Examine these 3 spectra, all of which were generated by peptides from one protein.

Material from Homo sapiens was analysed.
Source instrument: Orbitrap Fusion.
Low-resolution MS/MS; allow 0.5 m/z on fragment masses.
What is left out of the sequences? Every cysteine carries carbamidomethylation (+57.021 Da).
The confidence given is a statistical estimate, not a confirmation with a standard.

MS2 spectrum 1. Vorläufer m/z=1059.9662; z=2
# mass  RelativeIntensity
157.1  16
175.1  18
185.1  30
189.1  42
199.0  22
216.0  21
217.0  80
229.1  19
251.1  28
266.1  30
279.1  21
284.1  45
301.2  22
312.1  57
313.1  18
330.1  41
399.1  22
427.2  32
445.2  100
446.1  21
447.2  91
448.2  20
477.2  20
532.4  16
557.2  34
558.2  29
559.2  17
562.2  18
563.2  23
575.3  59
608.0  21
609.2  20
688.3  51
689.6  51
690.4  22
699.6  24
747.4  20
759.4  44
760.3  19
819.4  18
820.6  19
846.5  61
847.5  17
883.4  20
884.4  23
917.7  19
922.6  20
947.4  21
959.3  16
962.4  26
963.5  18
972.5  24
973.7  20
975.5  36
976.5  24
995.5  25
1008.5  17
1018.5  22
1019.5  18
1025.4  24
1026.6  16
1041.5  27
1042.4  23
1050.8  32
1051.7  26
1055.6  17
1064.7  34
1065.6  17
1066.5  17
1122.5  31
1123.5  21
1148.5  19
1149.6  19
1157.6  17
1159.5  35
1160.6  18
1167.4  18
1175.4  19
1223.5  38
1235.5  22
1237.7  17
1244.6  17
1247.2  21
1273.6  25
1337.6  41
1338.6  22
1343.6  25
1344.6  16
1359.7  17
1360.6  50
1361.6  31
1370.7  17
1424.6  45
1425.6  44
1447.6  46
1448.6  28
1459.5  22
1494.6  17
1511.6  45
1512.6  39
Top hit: DTLDYSSNTM(+15.99)ESALQYEK(+8.01)
Confidence: 99%
Assigned peaks: 189.1 = a2, 199.0 = b2-H2O, 217.0 = b2, 284.1 = y2, 312.1 = b3-H2O, 330.1 = b3, 427.2 = b4-H2O, 445.2 = b4, 446.1 = b4 iso1, 447.2 = y3, 448.2 = y3 iso1, 557.2 = y4-H2O, 575.3 = y4, 688.3 = y5, 759.4 = y6, 760.3 = y6 iso1, 846.5 = y7, 847.5 = y7 iso1, 975.5 = y8, 976.5 = y8 iso1, 1050.8 = precursor-H2O++, 1122.5 = y9, 1123.5 = y9 iso1, 1223.5 = y10, 1337.6 = y11, 1338.6 = y11 iso1, 1360.6 = b12, 1361.6 = b12 iso1, 1424.6 = y12, 1425.6 = y12 iso1, 1494.6 = y13-NH3, 1511.6 = y13, 1512.6 = y13 iso1

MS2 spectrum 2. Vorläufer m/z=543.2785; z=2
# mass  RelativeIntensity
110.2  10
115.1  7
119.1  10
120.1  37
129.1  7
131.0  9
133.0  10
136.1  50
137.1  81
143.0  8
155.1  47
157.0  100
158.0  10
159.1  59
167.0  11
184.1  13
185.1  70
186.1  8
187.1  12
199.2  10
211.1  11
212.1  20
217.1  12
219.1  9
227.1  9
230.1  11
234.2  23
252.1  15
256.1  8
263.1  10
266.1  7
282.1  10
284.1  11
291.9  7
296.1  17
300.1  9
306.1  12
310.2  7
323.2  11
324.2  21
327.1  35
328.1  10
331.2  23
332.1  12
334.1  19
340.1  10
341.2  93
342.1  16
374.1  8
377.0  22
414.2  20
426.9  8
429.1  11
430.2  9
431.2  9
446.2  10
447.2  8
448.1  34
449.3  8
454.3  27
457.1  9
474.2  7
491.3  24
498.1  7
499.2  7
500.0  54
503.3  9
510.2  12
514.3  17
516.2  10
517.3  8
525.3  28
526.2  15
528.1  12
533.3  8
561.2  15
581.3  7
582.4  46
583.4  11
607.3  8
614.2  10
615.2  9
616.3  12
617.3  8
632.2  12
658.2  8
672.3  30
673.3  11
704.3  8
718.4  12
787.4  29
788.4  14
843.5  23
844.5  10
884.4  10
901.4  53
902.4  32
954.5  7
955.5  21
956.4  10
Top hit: SPNDFALWK(+8.01)
Confidence: 99%
Assigned peaks: 120.1 = F immonium, 137.1 = y1-H2O, 155.1 = y1, 157.0 = a2, 159.1 = W immonium, 167.0 = b2-H2O, 185.1 = b2, 263.1 = y4++, 282.1 = b3-NH3, 324.2 = y2-NH3, 341.2 = y2, 414.2 = b4, 454.3 = y3, 500.0 = y8++, 525.3 = y4, 561.2 = b5, 614.2 = b6-H2O, 632.2 = b6, 672.3 = y5, 673.3 = y5 iso1, 787.4 = y6, 788.4 = y6 iso1, 901.4 = y7, 902.4 = y7 iso1

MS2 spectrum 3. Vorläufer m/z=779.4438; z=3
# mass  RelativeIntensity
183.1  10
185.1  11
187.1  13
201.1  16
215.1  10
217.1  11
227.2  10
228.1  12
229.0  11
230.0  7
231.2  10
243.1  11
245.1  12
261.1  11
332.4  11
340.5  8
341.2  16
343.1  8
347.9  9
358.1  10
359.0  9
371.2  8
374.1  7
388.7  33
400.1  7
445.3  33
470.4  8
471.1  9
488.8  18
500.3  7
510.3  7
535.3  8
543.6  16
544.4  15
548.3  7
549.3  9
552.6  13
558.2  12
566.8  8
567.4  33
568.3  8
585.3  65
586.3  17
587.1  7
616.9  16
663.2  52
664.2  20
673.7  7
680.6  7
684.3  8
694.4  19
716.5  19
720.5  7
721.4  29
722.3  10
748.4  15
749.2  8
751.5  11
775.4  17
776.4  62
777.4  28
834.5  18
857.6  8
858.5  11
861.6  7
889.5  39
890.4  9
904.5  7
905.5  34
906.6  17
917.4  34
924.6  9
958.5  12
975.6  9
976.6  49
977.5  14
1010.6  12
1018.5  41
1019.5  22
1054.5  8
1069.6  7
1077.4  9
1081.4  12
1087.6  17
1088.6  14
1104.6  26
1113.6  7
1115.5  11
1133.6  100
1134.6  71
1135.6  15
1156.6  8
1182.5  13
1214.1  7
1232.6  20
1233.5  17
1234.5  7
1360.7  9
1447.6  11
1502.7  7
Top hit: R(+10.01)PEAAQLLEDVQAALK(+8.01)PFSVK(+8.01)
Confidence: 99%
Assigned peaks: 332.4 = b6++, 341.2 = y3, 388.7 = b7++, 445.3 = b8++, 470.4 = y4-H2O, 488.8 = y9++, 510.3 = b9++, 535.3 = b5, 567.4 = b10++, 585.3 = y5, 586.3 = y5 iso1, 616.9 = b11++, 663.2 = b6, 664.2 = b6 iso1, 716.5 = b13++, 721.4 = y6, 722.3 = y6 iso1, 748.4 = a7, 776.4 = b7, 777.4 = b7 iso1, 834.5 = y7, 861.6 = a8, 889.5 = b8, 890.4 = b8 iso1, 905.5 = y8, 906.6 = y8 iso1, 976.6 = y9, 977.5 = y9 iso1, 1018.5 = b9, 1019.5 = b9 iso1, 1087.6 = y10-NH3, 1088.6 = y10-NH3 iso1, 1104.6 = y10, 1115.5 = b10-H2O, 1133.6 = b10, 1134.6 = b10 iso1, 1232.6 = b11, 1233.5 = b11 iso1, 1360.7 = b12, 1502.7 = b14

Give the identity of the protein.
Cysteine--tRNA ligase, cytoplasmic (CARS1, P49589).

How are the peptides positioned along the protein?
RPEAAQLLEDVQAALKPFSVK (119-139), SPNDFALWK (316-324), DTLDYSSNTMESALQYEK (440-457).

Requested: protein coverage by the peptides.
48 of 748 residues, which is 6%.